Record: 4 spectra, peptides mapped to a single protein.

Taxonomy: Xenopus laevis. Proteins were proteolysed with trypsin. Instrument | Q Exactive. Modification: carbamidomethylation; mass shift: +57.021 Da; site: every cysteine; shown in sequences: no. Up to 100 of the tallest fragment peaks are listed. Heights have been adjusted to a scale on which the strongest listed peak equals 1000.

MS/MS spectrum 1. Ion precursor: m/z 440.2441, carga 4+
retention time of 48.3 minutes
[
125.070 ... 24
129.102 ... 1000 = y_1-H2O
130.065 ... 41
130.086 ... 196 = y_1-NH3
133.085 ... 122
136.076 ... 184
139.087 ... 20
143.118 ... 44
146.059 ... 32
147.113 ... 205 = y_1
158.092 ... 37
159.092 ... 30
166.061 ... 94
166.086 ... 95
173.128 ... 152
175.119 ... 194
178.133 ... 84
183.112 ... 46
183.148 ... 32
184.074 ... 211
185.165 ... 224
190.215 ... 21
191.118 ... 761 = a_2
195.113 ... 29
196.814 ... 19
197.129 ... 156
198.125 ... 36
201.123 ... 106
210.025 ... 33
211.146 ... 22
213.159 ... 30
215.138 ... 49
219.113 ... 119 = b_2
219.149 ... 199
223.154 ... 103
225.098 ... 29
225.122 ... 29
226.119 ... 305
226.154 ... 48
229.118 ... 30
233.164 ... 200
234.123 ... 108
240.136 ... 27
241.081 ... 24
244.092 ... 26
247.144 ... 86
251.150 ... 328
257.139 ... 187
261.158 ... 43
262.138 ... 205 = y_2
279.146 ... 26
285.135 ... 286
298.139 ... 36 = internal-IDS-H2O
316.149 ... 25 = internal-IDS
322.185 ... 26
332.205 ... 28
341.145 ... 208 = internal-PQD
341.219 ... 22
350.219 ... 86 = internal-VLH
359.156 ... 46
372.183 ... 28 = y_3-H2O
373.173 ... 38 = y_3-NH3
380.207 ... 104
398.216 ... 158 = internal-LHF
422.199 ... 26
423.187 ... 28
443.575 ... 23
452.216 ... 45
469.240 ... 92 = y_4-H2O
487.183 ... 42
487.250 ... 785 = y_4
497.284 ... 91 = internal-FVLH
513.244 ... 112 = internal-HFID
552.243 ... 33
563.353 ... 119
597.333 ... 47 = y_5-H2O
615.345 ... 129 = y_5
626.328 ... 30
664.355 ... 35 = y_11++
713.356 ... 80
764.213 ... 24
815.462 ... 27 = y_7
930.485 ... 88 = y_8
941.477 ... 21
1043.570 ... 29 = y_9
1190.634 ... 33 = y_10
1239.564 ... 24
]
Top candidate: AFVLHFIDSLKPQDK
Estimated confidence: 99%

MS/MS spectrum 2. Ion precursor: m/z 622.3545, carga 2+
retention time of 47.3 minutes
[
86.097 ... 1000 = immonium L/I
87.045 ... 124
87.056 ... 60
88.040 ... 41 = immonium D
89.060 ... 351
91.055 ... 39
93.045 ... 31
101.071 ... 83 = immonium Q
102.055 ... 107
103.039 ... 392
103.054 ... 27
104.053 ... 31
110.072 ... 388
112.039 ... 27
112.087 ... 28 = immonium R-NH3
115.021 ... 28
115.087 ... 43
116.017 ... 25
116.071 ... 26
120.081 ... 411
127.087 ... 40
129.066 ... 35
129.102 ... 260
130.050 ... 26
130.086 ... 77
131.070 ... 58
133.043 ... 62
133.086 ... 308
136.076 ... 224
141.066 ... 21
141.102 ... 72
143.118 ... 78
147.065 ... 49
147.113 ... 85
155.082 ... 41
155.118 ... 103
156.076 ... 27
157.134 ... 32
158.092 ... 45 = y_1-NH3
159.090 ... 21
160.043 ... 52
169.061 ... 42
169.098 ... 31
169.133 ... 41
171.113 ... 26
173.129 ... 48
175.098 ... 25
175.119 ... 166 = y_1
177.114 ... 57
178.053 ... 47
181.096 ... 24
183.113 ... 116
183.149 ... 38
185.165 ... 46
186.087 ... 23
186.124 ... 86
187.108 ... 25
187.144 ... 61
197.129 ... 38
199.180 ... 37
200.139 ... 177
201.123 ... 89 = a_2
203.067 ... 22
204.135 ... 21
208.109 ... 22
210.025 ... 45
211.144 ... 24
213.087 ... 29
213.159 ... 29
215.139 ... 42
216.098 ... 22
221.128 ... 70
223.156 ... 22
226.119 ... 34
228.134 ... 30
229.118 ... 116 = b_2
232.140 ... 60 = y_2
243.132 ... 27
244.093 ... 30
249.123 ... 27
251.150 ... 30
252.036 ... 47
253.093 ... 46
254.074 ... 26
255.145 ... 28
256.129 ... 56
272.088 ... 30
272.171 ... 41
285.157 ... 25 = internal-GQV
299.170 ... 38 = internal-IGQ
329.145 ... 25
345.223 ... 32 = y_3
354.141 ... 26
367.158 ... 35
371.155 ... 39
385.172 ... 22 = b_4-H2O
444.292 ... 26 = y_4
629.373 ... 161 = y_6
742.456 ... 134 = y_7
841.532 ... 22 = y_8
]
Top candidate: LDSSVIGQVIGR
Estimated confidence: 99%

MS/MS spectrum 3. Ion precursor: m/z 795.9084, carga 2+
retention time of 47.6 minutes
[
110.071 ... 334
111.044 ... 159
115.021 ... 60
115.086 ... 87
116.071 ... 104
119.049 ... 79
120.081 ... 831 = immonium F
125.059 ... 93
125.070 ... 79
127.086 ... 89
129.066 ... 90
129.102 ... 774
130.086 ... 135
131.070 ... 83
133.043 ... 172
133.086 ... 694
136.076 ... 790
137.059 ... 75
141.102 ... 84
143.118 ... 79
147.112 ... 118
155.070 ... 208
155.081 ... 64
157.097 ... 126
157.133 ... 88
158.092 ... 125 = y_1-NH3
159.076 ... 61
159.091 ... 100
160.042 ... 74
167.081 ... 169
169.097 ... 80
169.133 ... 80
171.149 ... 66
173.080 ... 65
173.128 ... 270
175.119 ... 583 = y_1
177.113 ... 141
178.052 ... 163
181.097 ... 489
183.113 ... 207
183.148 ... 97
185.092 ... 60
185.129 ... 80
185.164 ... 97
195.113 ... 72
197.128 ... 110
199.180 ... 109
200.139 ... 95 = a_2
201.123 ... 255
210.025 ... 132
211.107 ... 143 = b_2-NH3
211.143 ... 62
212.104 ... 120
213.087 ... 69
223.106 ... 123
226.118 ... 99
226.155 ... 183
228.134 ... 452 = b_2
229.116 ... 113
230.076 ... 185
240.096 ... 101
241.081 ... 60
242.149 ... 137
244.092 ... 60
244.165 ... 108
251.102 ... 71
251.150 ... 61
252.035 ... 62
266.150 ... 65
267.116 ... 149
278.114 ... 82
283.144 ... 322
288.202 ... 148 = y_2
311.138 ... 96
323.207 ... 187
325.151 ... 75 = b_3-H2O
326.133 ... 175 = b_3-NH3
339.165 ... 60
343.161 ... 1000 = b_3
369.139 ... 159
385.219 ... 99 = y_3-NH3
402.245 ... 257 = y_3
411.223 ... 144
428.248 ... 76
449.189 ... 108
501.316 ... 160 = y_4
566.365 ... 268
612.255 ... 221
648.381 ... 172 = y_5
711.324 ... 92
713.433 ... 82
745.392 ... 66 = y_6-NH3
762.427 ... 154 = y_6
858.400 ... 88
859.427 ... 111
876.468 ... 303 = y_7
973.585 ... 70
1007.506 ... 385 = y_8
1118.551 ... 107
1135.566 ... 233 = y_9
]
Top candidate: LNDLQMNNFVNLR
Estimated confidence: 99%

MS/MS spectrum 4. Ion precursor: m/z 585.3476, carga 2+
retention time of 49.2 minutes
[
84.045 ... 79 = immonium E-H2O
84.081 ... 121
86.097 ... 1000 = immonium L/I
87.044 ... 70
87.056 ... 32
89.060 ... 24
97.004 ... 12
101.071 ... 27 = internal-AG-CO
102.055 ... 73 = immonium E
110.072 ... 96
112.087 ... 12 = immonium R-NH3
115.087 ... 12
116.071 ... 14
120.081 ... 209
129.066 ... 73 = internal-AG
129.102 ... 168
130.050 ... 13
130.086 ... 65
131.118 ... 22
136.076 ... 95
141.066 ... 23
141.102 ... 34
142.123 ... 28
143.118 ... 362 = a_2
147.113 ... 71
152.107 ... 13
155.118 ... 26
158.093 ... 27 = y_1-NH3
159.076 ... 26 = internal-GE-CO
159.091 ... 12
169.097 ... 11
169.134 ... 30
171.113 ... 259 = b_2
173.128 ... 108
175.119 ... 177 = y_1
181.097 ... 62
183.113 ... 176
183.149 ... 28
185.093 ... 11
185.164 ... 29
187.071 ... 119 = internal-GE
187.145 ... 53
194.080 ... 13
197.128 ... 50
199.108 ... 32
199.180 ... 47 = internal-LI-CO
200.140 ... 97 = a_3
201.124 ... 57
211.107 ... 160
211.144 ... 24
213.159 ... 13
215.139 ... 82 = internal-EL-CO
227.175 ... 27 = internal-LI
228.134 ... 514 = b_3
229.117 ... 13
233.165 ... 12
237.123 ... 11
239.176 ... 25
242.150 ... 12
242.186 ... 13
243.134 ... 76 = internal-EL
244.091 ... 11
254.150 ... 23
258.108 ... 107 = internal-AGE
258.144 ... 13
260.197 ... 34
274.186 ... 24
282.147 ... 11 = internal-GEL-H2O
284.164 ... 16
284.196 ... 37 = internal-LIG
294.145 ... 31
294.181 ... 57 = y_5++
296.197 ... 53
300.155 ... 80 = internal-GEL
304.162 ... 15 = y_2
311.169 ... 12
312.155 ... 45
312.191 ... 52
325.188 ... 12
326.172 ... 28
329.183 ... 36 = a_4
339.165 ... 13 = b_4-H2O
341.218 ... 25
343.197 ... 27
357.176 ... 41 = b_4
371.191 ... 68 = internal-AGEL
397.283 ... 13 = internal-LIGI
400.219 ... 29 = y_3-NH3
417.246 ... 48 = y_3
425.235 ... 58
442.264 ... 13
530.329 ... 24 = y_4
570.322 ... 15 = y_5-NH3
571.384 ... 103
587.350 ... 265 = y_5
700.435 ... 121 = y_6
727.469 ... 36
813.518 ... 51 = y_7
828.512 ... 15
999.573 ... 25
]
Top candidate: VAGELIGILER
Estimated confidence: 99%
Further peaks fit a co-eluting peptide: LNLTGVPTLLK, 2+, precursor 584.87. Ions: 147.113 [y_1], 260.197 [y_2], 341.218 [b_3], 442.264 [b_4], 571.384 [y_5], 727.469 [y_7], 828.512 [y_8]

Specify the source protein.
RNA helicase (ddx43.L, A0A8J1KNZ3).

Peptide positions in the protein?
LDSSVIGQVIGR (98-109), LNDLQMNNFVNLR (392-404), AFVLHFIDSLKPQDK (491-505), VAGELIGILER (614-624).

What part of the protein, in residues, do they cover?
A total of 51 of 664 residues (8%).